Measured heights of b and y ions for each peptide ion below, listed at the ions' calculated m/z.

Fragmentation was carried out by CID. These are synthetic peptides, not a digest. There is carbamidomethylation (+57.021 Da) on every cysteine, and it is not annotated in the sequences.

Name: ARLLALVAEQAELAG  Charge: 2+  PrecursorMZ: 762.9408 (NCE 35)
228.146   1 <b2>
260.160   2 <y3>
341.230   2 <b3>
369.255   1 <b7^2>
389.203   2 <y4>
404.774   1 <b8^2>
454.314   6 <b4>
460.240   3 <y5>
469.295   1 <b9^2>
525.351   9 <b5>
533.324   2 <b10^2>
568.843   6 <b11^2>
588.299   8 <y6>
633.364   91 <b12^2>
638.435   18 <b6>
689.906   42 <b13^2>
717.341   17 <y7>
725.425   100 <b14^2>
727.422   3 <y14^2>
737.503   36 <b7>
788.378   14 <y8>
808.540   16 <b8>
887.447   8 <y9>
937.583   14 <b9>
1000.531   4 <y10>
1065.641   11 <b10>
1071.568   2 <y11>
1136.679   10 <b11>
1184.652   1 <y12>
1265.721   20 <b12>
1297.736   1 <y13>
1378.805   1 <b13>

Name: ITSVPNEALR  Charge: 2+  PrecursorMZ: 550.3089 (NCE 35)
175.119   1 <y1>
215.139   12 <b2>
288.203   2 <y2>
302.171   1 <b3>
350.193   6 <y6^2>
359.240   1 <y3>
399.727   1 <y7^2>
401.239   14 <b4>
443.243   1 <y8^2>
488.283   1 <y4>
493.767   3 <y9^2>
498.292   1 <b5>
602.326   1 <y5>
612.335   1 <b6>
699.378   100 <y6>
741.378   1 <b7>
798.447   5 <y7>
812.415   1 <b8>
885.479   41 <y8>
925.499   1 <b9>
986.527   3 <y9>

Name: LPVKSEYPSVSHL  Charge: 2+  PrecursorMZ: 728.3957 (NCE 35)
211.144   3 <b2>
269.161   11 <y2>
310.213   11 <b3>
320.177   1 <y6^2>
356.193   17 <y3>
409.226   4 <b7^2>
438.307   19 <b4>
455.261   7 <y4>
457.753   3 <b8^2>
466.230   3 <y8^2>
501.269   4 <b9^2>
525.340   10 <b5>
542.293   28 <y5>
573.793   30 <y10^2>
594.319   6 <b11^2>
623.327   16 <y11^2>
639.346   74 <y6>
654.382   53 <b6>
662.848   95 <b12^2>
671.854   100 <y12^2>
802.409   35 <y7>
817.445   49 <b7>
914.498   8 <b8>
931.452   21 <y8>
1001.530   7 <b9>
1018.484   72 <y9>
1100.599   26 <b10>
1146.579   24 <y10>
1187.631   25 <b11>
1245.647   9 <y11>
1324.690   1 <b12>
1342.700   1 <y12>

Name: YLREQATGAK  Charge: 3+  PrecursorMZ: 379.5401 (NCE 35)
138.089   1 <y3^2>
147.113   6 <y1>
188.613   3 <y4^2>
217.132   2 <b3^2>
218.150   3 <y2>
224.132   1 <y5^2>
275.171   12 <y3>
277.155   16 <b2>
281.653   3 <b4^2>
288.161   1 <y6^2>
345.682   11 <b5^2>
352.682   1 <y7^2>
376.219   1 <y4>
381.201   1 <b6^2>
430.733   100 <y8^2>
431.725   60 <b7^2>
433.256   3 <b3>
447.256   19 <y5>
460.235   1 <b8^2>
487.275   55 <y9^2>
495.754   3 <b9^2>
562.298   4 <b4>
575.315   1 <y6>
690.357   2 <b5>
704.357   1 <y7>
761.394   2 <b6>
860.458   1 <y8>
862.442   1 <b7>
919.463   1 <b8>

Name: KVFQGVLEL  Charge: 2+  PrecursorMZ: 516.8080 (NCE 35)
228.171   3 <b2>
252.152   1 <b4^2>
261.145   20 <y2>
330.197   2 <b6^2>
374.229   50 <y3>
375.239   30 <b3>
386.739   6 <b7^2>
451.261   83 <b8^2>
473.297   3 <y4>
503.298   24 <b4>
530.318   13 <y5>
560.319   3 <b5>
658.377   23 <y6>
659.388   100 <b6>
772.472   80 <b7>
805.445   10 <y7>
901.514   92 <b8>
904.514   1 <y8>

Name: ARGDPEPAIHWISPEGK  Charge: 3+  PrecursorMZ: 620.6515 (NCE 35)
204.134   16 <y2>
228.146   4 <b2>
249.127   1 <b5^2>
259.134   1 <y5^2>
285.167   2 <b3>
333.177   1 <y3>
362.175   7 <b7^2>
397.693   9 <b8^2>
400.194   96 <b4>
430.230   26 <y4>
454.235   10 <b9^2>
477.246   59 <y8^2>
497.247   11 <b5>
517.262   32 <y5>
522.765   86 <b10^2>
533.788   19 <y9^2>
569.306   5 <y10^2>
626.289   18 <b6>
630.346   34 <y6>
672.346   31 <b12^2>
682.354   10 <y12^2>
715.862   29 <b13^2>
723.342   3 <b7>
730.880   100 <y13^2>
764.389   2 <b14^2>
788.394   3 <y14^2>
794.379   32 <b8>
816.425   77 <y7>
828.910   100 <b15^2>
857.421   14 <b16^2>
907.463   65 <b9>
953.484   36 <y8>
1044.522   6 <b10>
1066.568   6 <y9>
1137.605   1 <y10>
1230.601   1 <b11>
1234.658   5 <y11>
1343.686   1 <b12>
1430.718   1 <b13>